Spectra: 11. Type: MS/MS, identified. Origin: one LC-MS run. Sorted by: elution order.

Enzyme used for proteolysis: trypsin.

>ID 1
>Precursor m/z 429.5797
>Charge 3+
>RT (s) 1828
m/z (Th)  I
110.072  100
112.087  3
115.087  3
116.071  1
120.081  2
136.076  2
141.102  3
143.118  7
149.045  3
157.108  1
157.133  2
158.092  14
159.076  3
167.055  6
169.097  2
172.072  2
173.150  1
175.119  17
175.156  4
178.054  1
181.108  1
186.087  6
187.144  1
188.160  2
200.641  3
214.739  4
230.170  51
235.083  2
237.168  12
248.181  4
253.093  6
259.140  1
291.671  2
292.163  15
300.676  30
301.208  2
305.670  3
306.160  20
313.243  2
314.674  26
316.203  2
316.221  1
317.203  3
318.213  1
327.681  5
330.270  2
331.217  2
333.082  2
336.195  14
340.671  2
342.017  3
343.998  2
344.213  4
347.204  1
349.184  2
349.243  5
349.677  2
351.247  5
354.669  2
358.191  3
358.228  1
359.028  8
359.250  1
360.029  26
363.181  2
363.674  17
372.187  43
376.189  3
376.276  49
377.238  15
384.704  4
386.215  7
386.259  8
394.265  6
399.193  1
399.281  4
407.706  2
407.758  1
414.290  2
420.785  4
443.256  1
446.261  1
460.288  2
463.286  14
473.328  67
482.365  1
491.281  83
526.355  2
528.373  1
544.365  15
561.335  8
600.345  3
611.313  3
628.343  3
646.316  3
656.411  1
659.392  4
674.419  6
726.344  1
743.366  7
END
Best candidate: [TMT6plex]-FNHDAPK[TMT6plex] (prob. 0.99)
Elemental formula: C53[13C]8H93N13[15N]2O15
Theoretical neutral mass: 1285.7185 Da
Share of listed intensity explained: 65%
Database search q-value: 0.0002
Measured neutral mass: 1285.717 Da
Residues whose order the peaks leave open: none
Explained peaks: 110.072 (Imm-H), 120.081 (Imm-F), 141.102 (int AP-CO), 169.097 (int AP), 230.170 (tag ion), 237.168 (y2++), 253.093 (int HD), 305.670 (b3-H2O++), 306.160 (b3-NH3++), 314.674 (b3++), 349.243 (a1), 359.250 (y1-NH3), 363.181 (b4-H2O++), 363.674 (b4-NH3++), 372.187 (b4++), 376.276 (y1), 377.238 (b1), 399.193 (b5-NH3++), 407.706 (b5++), 463.286 (a2), 473.328 (y2), 491.281 (b2), 526.355 (y3-H2O), 544.365 (y3), 600.345 (a3), 611.313 (b3-NH3), 628.343 (b3), 659.392 (y4), 726.344 (b4-NH3), 743.366 (b4)

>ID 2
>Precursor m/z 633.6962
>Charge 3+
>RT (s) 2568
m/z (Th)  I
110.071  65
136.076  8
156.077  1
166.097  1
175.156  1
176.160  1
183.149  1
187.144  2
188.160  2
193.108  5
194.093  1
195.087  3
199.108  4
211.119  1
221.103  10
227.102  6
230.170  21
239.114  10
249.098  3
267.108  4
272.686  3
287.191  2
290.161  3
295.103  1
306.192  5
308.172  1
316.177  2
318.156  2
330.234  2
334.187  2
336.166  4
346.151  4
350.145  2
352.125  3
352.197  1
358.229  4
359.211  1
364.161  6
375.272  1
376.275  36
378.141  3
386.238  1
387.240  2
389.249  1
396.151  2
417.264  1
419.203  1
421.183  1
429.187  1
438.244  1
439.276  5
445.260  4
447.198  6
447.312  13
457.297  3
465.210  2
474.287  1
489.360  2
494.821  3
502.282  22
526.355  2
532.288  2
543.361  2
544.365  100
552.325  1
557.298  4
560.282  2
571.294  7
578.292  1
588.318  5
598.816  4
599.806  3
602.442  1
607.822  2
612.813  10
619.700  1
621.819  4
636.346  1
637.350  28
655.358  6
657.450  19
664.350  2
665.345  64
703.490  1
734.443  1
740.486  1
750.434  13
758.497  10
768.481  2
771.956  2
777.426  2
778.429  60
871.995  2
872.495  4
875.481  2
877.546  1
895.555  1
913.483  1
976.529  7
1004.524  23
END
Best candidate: [TMT6plex]-GASGYLPEHTLPAK[TMT6plex] (prob. 0.99)
Elemental formula: C81[13C]8H141N19[15N]2O24
Theoretical neutral mass: 1898.0667 Da
Share of listed intensity explained: 83%
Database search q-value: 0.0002
Measured neutral mass: 1898.067 Da
Residues whose order the peaks leave open: none
Explained peaks: 110.071 (Imm-H), 136.076 (Imm-Y), 199.108 (int PE-CO), 211.119 (int HT-CO), 221.103 (int HT-H2O), 227.102 (int PE), 230.170 (tag ion), 239.114 (int HT), 249.098 (int EH-H2O), 267.108 (int EH), 272.686 (y3++), 287.191 (b1), 330.234 (a2), 334.187 (int HTL-H2O), 346.151 (int PEH-H2O), 352.197 (int HTL), 358.229 (b2), 364.161 (int PEH), 376.275 (y1), 417.264 (a3), 439.276 (y6-H2O++), 445.260 (b3), 447.312 (y2), 465.210 (int PEHT), 474.287 (a4), 502.282 (b4), 526.355 (y3-H2O), 544.365 (y3), 552.325 (y8-H2O++), 571.294 (b9++), 578.292 (int PEHTL), 612.813 (b10-H2O++), 621.819 (b10++), 637.350 (a5), 657.450 (y4), 665.345 (b5), 740.486 (y5-H2O), 750.434 (a6), 758.497 (y5), 778.429 (b6), 875.481 (b7), 877.546 (y6-H2O), 895.555 (y6), 976.529 (a8), 1004.524 (b8)
Probable co-eluting peptide: [TMT6plex]-ETQPIDRETLLK[TMT6plex] (3+), giving 489.360 (y2), 588.318 (b3), 602.442 (y3), 703.490 (y4), 913.483 (b6)

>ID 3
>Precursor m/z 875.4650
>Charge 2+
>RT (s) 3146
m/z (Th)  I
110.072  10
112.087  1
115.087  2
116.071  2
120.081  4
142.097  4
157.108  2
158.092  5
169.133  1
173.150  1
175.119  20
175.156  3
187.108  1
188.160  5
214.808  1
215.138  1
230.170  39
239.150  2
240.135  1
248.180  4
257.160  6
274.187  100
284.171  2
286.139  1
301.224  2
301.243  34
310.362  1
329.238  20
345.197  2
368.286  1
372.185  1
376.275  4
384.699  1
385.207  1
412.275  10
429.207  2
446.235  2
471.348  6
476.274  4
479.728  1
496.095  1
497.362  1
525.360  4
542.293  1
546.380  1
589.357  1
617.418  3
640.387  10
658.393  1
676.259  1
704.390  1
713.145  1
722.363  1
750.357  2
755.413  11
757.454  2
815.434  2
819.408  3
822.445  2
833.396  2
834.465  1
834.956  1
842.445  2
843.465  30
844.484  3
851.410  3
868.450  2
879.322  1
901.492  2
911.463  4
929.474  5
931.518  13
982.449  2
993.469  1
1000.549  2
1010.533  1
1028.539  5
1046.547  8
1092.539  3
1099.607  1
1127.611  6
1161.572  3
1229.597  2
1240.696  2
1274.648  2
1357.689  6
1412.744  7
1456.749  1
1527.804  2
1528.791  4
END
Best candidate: [TMT6plex]-VM[Oxidation]IDDSSVVIGDVR (prob. 0.99)
Elemental formula: C71[13C]4H129N18[15N]O26S
Theoretical neutral mass: 1748.9181 Da
Share of listed intensity explained: 78%
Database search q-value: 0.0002
Measured neutral mass: 1748.915 Da
Residues whose order the peaks leave open: V9-I10, G11-D12
Explained peaks: 112.087 (Imm-R-NH3), 157.108 (y1-H2O), 158.092 (y1-NH3), 175.119 (y1), 187.108 (int SV), 230.170 (tag ion), 257.160 (y2-NH3), 274.187 (y2), 286.139 (int IGD), 301.243 (a1), 329.238 (b1), 372.185 (y3-NH3), 385.207 (int VIGD), 412.275 (b2-CH4SO), 429.207 (y4-NH3), 446.235 (y4), 476.274 (b2), 525.360 (b3-CH4SO), 542.293 (y5-NH3), 589.357 (b3), 640.387 (b4-CH4SO), 658.393 (y6), 704.390 (b4), 755.413 (b5-CH4SO), 757.454 (y7), 819.408 (b5), 842.445 (b6-CH4SO), 843.465 (prec-CH4SO++), 844.484 (y8), 929.474 (b7-CH4SO), 931.518 (y9), 993.469 (b7), 1028.539 (y10-H2O), 1046.547 (y10), 1092.539 (b8), 1127.611 (b9-CH4SO), 1161.572 (y11), 1240.696 (b10-CH4SO), 1274.648 (y12), 1357.689 (y13-CH4SO), 1412.744 (b12-CH4SO)

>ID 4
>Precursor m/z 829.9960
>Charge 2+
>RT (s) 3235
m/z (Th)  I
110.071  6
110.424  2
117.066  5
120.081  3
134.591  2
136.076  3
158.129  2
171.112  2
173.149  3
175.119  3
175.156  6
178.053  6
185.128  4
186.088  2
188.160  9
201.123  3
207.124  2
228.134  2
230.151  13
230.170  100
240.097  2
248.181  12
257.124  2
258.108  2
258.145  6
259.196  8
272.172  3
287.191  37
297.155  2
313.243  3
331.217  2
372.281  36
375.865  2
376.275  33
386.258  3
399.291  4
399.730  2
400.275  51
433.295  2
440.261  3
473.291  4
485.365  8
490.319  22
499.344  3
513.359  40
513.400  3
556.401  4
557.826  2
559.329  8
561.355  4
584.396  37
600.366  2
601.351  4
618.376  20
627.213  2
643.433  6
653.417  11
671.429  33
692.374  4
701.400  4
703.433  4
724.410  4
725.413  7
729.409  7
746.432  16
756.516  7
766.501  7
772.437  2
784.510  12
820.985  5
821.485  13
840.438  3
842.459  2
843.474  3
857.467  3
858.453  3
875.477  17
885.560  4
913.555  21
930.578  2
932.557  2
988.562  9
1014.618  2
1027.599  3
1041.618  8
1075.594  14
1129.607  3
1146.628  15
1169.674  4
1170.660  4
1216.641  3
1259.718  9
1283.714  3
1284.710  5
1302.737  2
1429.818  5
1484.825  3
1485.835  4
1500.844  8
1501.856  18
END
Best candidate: [TMT6plex]-GILASIEQQNK[TMT6plex] (prob. 0.99)
Elemental formula: C67[13C]8H129N17[15N]2O22
Theoretical neutral mass: 1657.9769 Da
Share of listed intensity explained: 74%
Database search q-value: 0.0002
Measured neutral mass: 1657.977 Da
Residues whose order the peaks leave open: none
Explained peaks: 185.128 (int LA), 201.123 (int SI), 230.170 (tag ion), 240.097 (int EQ-H2O), 257.124 (int QQ), 258.108 (int EQ), 259.196 (a1), 287.191 (b1), 372.281 (a2), 376.275 (y1), 400.275 (b2), 473.291 (y2-NH3), 485.365 (a3), 490.319 (y2), 513.359 (b3), 556.401 (a4), 584.396 (b4), 600.366 (y3-H2O), 601.351 (y3-NH3), 618.376 (y3), 643.433 (a5), 653.417 (b5-H2O), 671.429 (b5), 729.409 (y4-NH3), 746.432 (y4), 756.516 (a6), 766.501 (b6-H2O), 784.510 (b6), 820.985 (prec-H2O++), 821.485 (prec-NH3++), 857.467 (y5-H2O), 858.453 (y5-NH3), 875.477 (y5), 885.560 (a7), 913.555 (b7), 988.562 (y6), 1041.618 (b8), 1075.594 (y7), 1129.607 (y8-NH3), 1146.628 (y8), 1169.674 (b9), 1259.718 (y9), 1283.714 (b10), 1284.710 (b10 isotope)

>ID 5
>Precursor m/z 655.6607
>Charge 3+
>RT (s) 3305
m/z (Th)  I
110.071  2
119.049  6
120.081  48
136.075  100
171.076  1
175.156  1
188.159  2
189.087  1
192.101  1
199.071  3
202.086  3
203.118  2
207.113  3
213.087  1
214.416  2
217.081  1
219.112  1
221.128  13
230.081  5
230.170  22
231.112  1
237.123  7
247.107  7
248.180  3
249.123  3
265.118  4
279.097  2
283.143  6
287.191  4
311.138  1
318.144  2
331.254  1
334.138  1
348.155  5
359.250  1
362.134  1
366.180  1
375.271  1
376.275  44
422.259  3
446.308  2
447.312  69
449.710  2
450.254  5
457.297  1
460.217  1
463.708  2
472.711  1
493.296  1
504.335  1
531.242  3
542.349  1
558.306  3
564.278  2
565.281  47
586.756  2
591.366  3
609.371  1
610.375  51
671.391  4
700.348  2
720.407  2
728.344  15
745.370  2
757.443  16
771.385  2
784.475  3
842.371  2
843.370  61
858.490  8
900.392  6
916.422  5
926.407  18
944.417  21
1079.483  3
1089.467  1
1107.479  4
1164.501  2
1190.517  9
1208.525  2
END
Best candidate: [TMT6plex]-GYDYDTYTFYAK[TMT6plex] (prob. 0.99)
Elemental formula: C88[13C]8H131N15[15N]2O27
Theoretical neutral mass: 1963.9609 Da
Share of listed intensity explained: 87%
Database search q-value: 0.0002
Measured neutral mass: 1963.960 Da
Residues whose order the peaks leave open: none
Explained peaks: 120.081 (Imm-F), 136.075 (Imm-Y), 189.087 (int DT-CO), 199.071 (int DT-H2O), 217.081 (int DT), 221.128 (int TF-CO), 230.170 (tag ion), 231.112 (int TF-H2O), 237.123 (int TY-CO), 247.107 (int TY-H2O), 249.123 (int TF), 265.118 (int TY), 279.097 (int YD), 283.143 (int FY-CO), 287.191 (b1), 311.138 (int FY), 359.250 (y1-NH3), 376.275 (y1), 422.259 (a2), 447.312 (y2), 450.254 (b2), 565.281 (b3), 610.375 (y3), 700.348 (a4), 728.344 (b4), 757.443 (y4), 843.370 (b5), 858.490 (y5), 916.422 (a6), 926.407 (b6-H2O), 944.417 (b6), 1079.483 (a7), 1089.467 (b7-H2O), 1107.479 (b7), 1190.517 (b8-H2O), 1208.525 (b8)

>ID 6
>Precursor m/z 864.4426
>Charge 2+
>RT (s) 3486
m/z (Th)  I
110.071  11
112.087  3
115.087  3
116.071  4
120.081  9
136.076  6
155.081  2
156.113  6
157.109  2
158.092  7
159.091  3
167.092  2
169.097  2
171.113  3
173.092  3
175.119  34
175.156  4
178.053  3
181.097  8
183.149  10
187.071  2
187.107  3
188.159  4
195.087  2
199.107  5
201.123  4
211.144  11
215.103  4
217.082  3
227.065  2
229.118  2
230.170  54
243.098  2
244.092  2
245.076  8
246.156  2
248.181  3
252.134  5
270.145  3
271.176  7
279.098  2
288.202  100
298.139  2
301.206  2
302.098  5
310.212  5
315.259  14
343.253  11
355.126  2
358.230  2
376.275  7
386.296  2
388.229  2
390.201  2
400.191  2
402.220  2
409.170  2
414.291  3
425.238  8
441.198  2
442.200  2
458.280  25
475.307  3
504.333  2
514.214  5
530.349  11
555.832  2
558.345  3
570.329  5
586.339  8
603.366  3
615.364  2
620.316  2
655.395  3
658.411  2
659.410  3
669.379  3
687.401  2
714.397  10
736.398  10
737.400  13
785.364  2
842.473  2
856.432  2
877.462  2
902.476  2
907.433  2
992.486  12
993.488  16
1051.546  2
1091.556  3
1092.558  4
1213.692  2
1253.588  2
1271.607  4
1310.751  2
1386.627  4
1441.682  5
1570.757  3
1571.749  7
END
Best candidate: [TMT6plex]-IDQQYDVFSDIR (prob. 0.99)
Elemental formula: C74[13C]4H119N18[15N]O25
Theoretical neutral mass: 1726.8729 Da
Share of listed intensity explained: 55%
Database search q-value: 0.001
Measured neutral mass: 1726.871 Da
Residues whose order the peaks leave open: F8-D10
Explained peaks: 112.087 (Imm-R-NH3), 120.081 (Imm-F), 136.076 (Imm-Y), 157.109 (y1-H2O), 158.092 (y1-NH3), 175.119 (y1), 187.107 (int DV-CO), 201.123 (int DI-CO), 215.103 (int DV), 229.118 (int DI), 230.170 (tag ion), 244.092 (int DQ), 271.176 (y2-NH3), 279.098 (int YD), 288.202 (y2), 315.259 (a1), 343.253 (b1), 458.280 (b2), 558.345 (a3), 586.339 (b3), 714.397 (b4), 736.398 (y6), 877.462 (b5), 992.486 (b6), 1091.556 (b7), 1092.558 (b7 isotope), 1253.588 (y10-NH3)

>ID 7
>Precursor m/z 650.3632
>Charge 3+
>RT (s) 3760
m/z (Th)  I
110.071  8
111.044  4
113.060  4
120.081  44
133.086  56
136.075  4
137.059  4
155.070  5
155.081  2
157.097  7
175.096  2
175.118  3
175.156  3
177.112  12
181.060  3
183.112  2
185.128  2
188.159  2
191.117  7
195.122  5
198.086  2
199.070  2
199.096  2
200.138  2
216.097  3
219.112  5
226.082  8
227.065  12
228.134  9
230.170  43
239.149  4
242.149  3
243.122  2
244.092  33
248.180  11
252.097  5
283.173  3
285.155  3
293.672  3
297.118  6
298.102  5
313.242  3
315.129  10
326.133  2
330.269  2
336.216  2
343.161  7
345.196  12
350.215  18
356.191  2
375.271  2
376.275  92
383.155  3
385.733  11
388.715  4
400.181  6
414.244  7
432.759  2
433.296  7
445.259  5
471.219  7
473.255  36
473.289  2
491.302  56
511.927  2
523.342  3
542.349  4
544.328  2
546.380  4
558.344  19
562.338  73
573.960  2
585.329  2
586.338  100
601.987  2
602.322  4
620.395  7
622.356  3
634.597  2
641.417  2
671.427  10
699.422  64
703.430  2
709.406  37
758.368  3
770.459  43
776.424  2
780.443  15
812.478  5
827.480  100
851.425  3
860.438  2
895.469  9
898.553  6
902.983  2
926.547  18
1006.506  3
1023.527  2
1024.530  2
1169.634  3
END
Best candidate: [TMT6plex]-DQLIAGVQDAFADK[TMT6plex] (prob. 0.99)
Elemental formula: C81[13C]8H143N19[15N]2O27
Theoretical neutral mass: 1948.0671 Da
Share of listed intensity explained: 74%
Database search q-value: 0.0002
Measured neutral mass: 1948.068 Da
Residues whose order the peaks leave open: none
Explained peaks: 120.081 (Imm-F), 157.097 (int GV), 185.128 (int IA), 191.117 (int AF-CO), 200.138 (int VQ-CO), 216.097 (int QD-CO), 219.112 (int AF), 228.134 (int VQ), 230.170 (tag ion), 242.149 (int QL), 244.092 (int QD), 285.155 (int GVQ), 315.129 (int QDA), 343.161 (int VQD), 345.196 (b1), 356.191 (int AGVQ), 376.275 (y1), 400.181 (int GVQD), 445.259 (a2), 473.255 (b2), 473.289 (y2-H2O), 491.302 (y2), 544.328 (y3-H2O), 558.344 (a3), 562.338 (y3), 586.338 (b3), 671.427 (a4), 699.422 (b4), 709.406 (y4), 770.459 (b5), 780.443 (y5), 827.480 (b6), 895.469 (y6), 898.553 (a7), 926.547 (b7), 1006.506 (y7-NH3), 1023.527 (y7), 1024.530 (y7 isotope), 1169.634 (b9)
Probable co-eluting peptide: [TMT6plex]-AVAAVNGPIAQALIGK[TMT6plex] (3+), giving 433.296 (y2), 542.349 (b4), 546.380 (y3), 641.417 (b5), 812.478 (b7)

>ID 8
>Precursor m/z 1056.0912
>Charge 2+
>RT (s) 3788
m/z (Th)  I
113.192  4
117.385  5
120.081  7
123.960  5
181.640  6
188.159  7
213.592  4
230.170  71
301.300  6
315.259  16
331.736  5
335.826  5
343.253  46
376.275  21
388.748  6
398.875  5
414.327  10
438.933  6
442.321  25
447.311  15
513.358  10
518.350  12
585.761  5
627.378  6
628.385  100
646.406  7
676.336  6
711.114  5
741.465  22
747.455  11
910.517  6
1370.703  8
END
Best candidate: [TMT6plex]-LVADLPESFYTQAAK[TMT6plex] (prob. 0.99)
Elemental formula: C92[13C]8H157N19[15N]2O28
Theoretical neutral mass: 2110.1716 Da
Share of listed intensity explained: 82%
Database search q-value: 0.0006
Measured neutral mass: 2110.168 Da
Residues whose order the peaks leave open: P6-F9
Explained peaks: 120.081 (Imm-F), 230.170 (tag ion), 315.259 (a1), 343.253 (b1), 376.275 (y1), 414.327 (a2), 442.321 (b2), 447.311 (y2), 513.358 (b3), 518.350 (y3), 628.385 (b4), 646.406 (y4), 741.465 (b5), 747.455 (y5), 910.517 (y6), 1370.703 (y10)

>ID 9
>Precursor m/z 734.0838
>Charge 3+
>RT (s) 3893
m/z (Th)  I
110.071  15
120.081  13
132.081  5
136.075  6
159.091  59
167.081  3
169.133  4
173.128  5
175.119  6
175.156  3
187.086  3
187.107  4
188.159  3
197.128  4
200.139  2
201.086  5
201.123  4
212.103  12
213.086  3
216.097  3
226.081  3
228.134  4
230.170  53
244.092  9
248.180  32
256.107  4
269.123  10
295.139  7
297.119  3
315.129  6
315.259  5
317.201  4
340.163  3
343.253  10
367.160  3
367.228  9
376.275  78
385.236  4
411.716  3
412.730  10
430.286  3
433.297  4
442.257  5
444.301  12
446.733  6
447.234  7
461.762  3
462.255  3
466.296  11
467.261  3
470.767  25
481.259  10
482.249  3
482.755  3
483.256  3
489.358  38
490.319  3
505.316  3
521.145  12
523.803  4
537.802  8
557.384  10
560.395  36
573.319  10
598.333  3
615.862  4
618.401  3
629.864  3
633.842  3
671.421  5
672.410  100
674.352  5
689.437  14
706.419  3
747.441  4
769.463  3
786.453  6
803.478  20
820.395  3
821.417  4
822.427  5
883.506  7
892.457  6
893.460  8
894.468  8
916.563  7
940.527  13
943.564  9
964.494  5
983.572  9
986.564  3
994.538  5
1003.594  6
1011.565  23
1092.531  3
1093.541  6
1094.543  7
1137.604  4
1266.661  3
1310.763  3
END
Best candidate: [TMT6plex]-ITLDPNGAWSLNEAIK[TMT6plex] (prob. 0.99)
Elemental formula: C94[13C]8H164N22[15N]2O29
Theoretical neutral mass: 2199.2305 Da
Share of listed intensity explained: 62%
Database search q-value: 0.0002
Measured neutral mass: 2199.230 Da
Residues whose order the peaks leave open: none
Explained peaks: 159.091 (Imm-W), 173.128 (int SL-CO), 200.139 (int LN-CO), 201.086 (int EA), 201.123 (int SL), 212.103 (int PN), 213.086 (int DP), 216.097 (int NE-CO), 226.081 (int NE-H2O), 228.134 (int LN), 230.170 (tag ion), 244.092 (int NE), 269.123 (int PNG), 297.119 (int NEA-H2O), 315.129 (int NEA), 315.259 (a1), 343.253 (b1), 376.275 (y1), 444.301 (b2), 489.358 (y2), 557.384 (b3), 560.395 (y3), 671.421 (y4-H2O), 672.410 (b4), 689.437 (y4), 769.463 (b5), 786.453 (y5-NH3), 803.478 (y5), 822.427 (y13++), 883.506 (b6), 916.563 (y6), 940.527 (b7), 983.572 (a8), 986.564 (y7-NH3), 994.538 (b8-NH3), 1003.594 (y7), 1011.565 (b8), 1266.661 (b10-H2O)

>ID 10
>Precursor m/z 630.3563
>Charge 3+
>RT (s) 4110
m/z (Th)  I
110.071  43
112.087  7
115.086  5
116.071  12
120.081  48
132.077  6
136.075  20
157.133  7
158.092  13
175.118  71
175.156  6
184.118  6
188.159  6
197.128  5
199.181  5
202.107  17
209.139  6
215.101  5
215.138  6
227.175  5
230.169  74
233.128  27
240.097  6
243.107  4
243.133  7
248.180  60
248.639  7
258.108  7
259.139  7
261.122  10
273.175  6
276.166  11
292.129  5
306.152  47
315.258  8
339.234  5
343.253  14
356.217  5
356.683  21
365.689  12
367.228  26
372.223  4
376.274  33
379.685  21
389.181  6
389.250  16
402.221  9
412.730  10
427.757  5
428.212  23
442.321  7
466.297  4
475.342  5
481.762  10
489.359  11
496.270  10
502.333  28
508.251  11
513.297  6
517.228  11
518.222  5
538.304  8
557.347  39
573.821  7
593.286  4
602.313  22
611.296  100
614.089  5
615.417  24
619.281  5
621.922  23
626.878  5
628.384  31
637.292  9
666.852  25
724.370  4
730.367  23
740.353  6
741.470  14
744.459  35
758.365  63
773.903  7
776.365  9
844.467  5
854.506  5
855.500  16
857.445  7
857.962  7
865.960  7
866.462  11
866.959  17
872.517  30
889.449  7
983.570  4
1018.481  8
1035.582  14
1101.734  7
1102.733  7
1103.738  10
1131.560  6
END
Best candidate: [TMT6plex]-LVDAINQLREGFER (prob. 0.90)
Elemental formula: C80[13C]4H138N23[15N]O25
Theoretical neutral mass: 1888.0370 Da
Share of listed intensity explained: 28%
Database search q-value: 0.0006
Measured neutral mass: 1888.047 Da
Residues whose order the peaks leave open: N6-Q7, L8-R9, G11-E13
Explained peaks: 112.087 (Imm-R-NH3), 120.081 (Imm-F), 158.092 (y1-NH3), 175.118 (y1), 230.169 (tag ion), 315.258 (a1), 343.253 (b1), 442.321 (b2), 508.251 (y4), 557.347 (b3), 619.281 (y5-H2O), 626.878 (b9++), 628.384 (b4), 637.292 (y5), 666.852 (y11++), 724.370 (y12++), 741.470 (b5), 773.903 (y13++), 776.365 (y6-NH3), 857.962 (b13++), 889.449 (y7-NH3), 983.570 (b7), 1131.560 (y9-NH3)
Probable co-eluting peptide: [TMT6plex]-HEDFPYQEILLTR (3+), giving 276.166 (y2), 389.250 (y3), 496.270 (b2), 502.333 (y4), 611.296 (b3), 615.417 (y5), 744.459 (y6), 758.365 (b4), 872.517 (y7), 1018.481 (b6), 1035.582 (y8)

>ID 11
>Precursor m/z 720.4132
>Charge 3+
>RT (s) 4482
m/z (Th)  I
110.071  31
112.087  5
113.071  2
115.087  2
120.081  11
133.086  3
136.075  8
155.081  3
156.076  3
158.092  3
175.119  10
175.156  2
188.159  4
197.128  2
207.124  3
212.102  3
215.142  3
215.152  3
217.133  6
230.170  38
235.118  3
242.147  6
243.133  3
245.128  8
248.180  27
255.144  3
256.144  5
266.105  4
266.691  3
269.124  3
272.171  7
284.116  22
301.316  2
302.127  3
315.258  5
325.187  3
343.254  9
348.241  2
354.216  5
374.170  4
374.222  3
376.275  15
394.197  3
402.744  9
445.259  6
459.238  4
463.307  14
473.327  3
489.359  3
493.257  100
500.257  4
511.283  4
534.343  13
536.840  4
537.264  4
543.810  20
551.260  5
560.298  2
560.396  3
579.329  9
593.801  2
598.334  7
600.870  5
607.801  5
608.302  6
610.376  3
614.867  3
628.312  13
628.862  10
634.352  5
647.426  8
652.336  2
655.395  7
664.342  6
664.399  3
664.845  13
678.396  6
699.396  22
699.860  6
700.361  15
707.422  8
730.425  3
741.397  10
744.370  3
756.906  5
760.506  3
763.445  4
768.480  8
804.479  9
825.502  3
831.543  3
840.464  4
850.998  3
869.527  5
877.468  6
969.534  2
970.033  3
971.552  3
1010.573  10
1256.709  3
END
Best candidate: [TMT6plex]-NDGRDADELLAILASK[TMT6plex] (prob. 0.90)
Elemental formula: C87[13C]8H161N23[15N]2O31
Theoretical neutral mass: 2158.1999 Da
Share of listed intensity explained: 21%
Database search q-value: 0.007
Measured neutral mass: 2158.218 Da
Residues whose order the peaks leave open: N1-D2, G3-D5, A6-L9
Explained peaks: 112.087 (Imm-R-NH3), 230.170 (tag ion), 376.275 (y1), 394.197 (b5++), 459.238 (b2), 463.307 (y2), 534.343 (y3), 608.302 (b9++), 647.426 (y4), 664.845 (b10++), 678.396 (y11-NH3++), 700.361 (b11++), 756.906 (b12++), 760.506 (y5), 831.543 (y6), 850.998 (y14++)